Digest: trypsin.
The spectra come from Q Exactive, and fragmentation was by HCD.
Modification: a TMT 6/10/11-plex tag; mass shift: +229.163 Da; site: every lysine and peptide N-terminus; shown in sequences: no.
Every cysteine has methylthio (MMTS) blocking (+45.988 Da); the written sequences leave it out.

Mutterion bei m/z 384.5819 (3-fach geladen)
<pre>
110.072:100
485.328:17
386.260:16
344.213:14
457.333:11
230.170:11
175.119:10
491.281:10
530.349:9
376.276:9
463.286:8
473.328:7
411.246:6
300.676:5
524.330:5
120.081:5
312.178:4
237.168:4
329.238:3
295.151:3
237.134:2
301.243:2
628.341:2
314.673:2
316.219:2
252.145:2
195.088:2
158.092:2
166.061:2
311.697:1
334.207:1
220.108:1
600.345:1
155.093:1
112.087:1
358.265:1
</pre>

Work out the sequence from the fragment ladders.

From precursor m/z 384.5819 and charge 3+, the neutral mass comes to 1150.724 Da.

y series, C-terminal residue first, counted from water plus a proton (19.018):
y1 376.276: +357.258 = K(+229.16)
y2 473.328: +97.052 = P
y3 530.349: +57.021 = G
Gap from the last y ion to MH+: 621.38 = residues not identified by this step

b-ion ladder, read starting at the N-terminus, from a single proton (1.007):
b1 329.238: +328.231 = V with the terminal +229.16
b2 386.260: +57.022 = G
b3 485.328: +99.068 = V

b 485.328 plus y 530.349 differs from the neutral mass plus two protons by 137.06 = H

For the matched peptide, VGVHGPK, the calculated mass is 1150.723 Da.

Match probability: 0.99
Matched peaks: 110.072 (immonium H), 485.328 (b3), 386.260 (b2), 457.333 (a3), 230.170 (tag ion), 530.349 (y3), 376.276 (y1), 473.328 (y2), 237.168 (y2++), 329.238 (b1), 237.134 (internal-VH), 301.243 (a1), 195.088 (internal-HG), 311.697 (b4++), 334.207 (y4++), 358.265 (a2)